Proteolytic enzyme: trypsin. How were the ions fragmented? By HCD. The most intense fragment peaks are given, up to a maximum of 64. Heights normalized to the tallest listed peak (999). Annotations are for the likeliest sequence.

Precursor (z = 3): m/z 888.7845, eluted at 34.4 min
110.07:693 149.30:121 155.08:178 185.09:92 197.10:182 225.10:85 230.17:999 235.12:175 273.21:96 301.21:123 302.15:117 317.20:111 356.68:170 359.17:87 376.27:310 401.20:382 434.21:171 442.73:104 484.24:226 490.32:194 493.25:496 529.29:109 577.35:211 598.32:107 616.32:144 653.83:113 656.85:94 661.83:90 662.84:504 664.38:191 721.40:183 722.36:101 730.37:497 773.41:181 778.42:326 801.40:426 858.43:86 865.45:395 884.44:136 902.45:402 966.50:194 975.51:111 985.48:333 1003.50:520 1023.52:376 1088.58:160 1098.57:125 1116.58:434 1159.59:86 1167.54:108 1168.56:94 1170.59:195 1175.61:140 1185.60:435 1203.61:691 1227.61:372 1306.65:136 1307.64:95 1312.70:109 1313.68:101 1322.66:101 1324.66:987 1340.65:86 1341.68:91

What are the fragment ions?
110.07 → H immonium
155.08 → internal PG
197.10 → internal SH-CO
225.10 → internal SH
230.17 → cleaved tag
235.12 → internal HP
273.21 → a(1)
301.21 → b(1)
302.15 → internal PGF
359.17 → internal PGFG
376.27 → y(1)
490.32 → y(2)
529.29 → b(5)
577.35 → y(3)
598.32 → b(6)-H2O
616.32 → b(6)
653.83 → y(12)-H2O++
661.83 → b(13)-H2O++
662.84 → y(12)++
664.38 → y(4)
721.40 → y(5)
722.36 → y(13)-H2O++
730.37 → b(7)
773.41 → a(8)
778.42 → y(6)
801.40 → b(8)
865.45 → y(7)
884.44 → b(9)-H2O
902.45 → b(9)
966.50 → y(8)
985.48 → b(10)-H2O
1003.50 → b(10)
1023.52 → y(9)
1088.58 → a(11)
1098.57 → b(11)-H2O
1116.58 → b(11)
1170.59 → y(10)
1175.61 → a(12)
1185.60 → b(12)-H2O
1203.61 → b(12)
1227.61 → y(11)
1306.65 → y(12)-H2O
1307.64 → y(12)-NH3
1322.66 → b(13)-H2O
1324.66 → y(12)

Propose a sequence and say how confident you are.
[TMT6plex]-AGGGGSNATTLSHPGFGTSGGSSNK[TMT6plex]
Probability: 99%
Runners-up: none

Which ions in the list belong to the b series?
b1, b5, b6, b7, b8, b9, b10, b11 and b12.

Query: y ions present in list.
y1, y2, y3, y4, y5, y6, y7, y8, y9, y10, y11 and y12.

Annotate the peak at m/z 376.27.
The ion at m/z 376.27 is y(1), corresponding to the last residue (K), charge 1+.

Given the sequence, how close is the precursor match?
That is an error of +0.4 ppm, since the calculated m/z is 888.7841.